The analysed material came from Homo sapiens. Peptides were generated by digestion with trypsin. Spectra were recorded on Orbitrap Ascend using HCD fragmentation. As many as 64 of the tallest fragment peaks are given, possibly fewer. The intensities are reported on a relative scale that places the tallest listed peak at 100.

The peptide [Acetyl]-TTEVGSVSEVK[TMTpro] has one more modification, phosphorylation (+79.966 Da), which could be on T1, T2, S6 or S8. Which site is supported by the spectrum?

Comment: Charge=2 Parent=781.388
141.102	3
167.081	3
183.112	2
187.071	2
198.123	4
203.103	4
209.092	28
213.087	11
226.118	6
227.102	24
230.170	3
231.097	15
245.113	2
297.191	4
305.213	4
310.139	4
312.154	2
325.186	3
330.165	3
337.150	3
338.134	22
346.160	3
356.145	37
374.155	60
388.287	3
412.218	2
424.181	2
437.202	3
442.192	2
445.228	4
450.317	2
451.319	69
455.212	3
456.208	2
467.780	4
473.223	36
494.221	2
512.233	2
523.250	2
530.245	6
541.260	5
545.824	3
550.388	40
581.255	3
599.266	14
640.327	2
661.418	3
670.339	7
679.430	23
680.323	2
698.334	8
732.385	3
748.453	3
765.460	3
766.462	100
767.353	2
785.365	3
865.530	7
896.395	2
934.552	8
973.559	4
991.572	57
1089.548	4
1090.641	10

Ion(s) y4 at 766.462 and y5 at 865.530: match for S6, no match for S8. The evidence from b3 at 374.155, b4 at 473.223 and b5 at 530.245 fits S6 and not T2. Checked against b3 at 374.155, b4 at 473.223 and b5 at 530.245: S6 fits, no fit for T1. The residue carrying it is S6: [Acetyl]-TTEVGS[Phospho]VSEVK[TMTpro].

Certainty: 0.99
Peak labels: 451.319 y1, 550.388 y2, 679.430 y3, 766.462 y4, 865.530 y5, 1089.548 y7, 245.113 b2, 374.155 b3, 473.223 b4, 530.245 b5, 661.418 y3-H2O, 748.453 y4-H2O, 934.552 y6-H3PO4, 467.780 y6-H3PO4++, 991.572 y7-H3PO4, 1090.641 y8-H3PO4, 545.824 y8-H3PO4++, 227.102 b2-H2O, 356.145 b3-H2O, 455.212 b4-H2O, 512.233 b5-H2O, 599.266 b6-H3PO4, 698.334 b7-H3PO4, 785.365 b8-H3PO4, 346.160 a3, 445.228 a4, 203.103 int(TE-CO), 213.087 int(TE-H2O), 231.097 int(TE), 312.154 int(TEV-H2O), 330.165 int(TEV), 305.213 tag ion